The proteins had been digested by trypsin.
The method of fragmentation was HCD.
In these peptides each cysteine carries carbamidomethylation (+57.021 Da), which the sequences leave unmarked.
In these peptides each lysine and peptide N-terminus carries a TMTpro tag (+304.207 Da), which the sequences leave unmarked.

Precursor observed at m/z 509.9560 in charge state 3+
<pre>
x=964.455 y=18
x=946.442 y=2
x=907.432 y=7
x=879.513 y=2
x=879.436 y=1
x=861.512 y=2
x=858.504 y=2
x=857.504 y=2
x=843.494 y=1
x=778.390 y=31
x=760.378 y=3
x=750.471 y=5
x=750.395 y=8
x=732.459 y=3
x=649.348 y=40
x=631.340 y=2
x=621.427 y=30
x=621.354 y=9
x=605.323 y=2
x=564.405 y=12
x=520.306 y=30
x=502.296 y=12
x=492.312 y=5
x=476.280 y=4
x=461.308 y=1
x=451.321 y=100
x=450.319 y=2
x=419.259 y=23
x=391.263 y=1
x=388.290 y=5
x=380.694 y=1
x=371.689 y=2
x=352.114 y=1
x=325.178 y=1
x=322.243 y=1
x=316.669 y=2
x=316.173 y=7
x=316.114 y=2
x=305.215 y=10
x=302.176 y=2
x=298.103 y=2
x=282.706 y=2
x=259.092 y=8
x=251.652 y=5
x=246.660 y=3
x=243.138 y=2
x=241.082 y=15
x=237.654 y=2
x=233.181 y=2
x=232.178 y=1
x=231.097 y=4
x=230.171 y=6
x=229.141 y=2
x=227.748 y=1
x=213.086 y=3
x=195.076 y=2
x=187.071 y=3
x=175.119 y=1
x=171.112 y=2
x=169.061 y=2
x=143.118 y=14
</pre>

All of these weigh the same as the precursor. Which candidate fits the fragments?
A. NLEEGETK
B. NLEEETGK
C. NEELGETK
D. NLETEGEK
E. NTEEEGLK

Result: E, NTEEEGLK.

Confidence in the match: 0.99
Annotated peaks: 451.321 (y1+) | 649.348 (b3+) | 778.390 (b4+) | 520.306 (b2+) | 621.427 (y3+) | 419.259 (b1+) | 964.455 (b6+) | 241.082 (internal EE-H2O) | 143.118 (internal GL-CO) | 564.405 (y2+) | 502.296 (b2-H2O+) | 305.215 (cleaved tag) | 621.354 (a3+) | 259.092 (internal EE) | 750.395 (a4+) | 907.432 (b5+) | 492.312 (a2+) | 750.471 (y4+) | 231.097 (internal TE) | 187.071 (internal EG) | 213.086 (internal TE-H2O) | 732.459 (y4-H2O+) | 760.378 (b4-H2O+) | 169.061 (internal EG-H2O) | 631.340 (b3-H2O+) | 282.706 (y2++) | 298.103 (internal EEG-H2O) | 946.442 (b6-H2O+) | 171.112 (internal GL) | 316.114 (internal EEG) | 879.513 (y5+) | 879.436 (a5+) | 391.263 (a1+)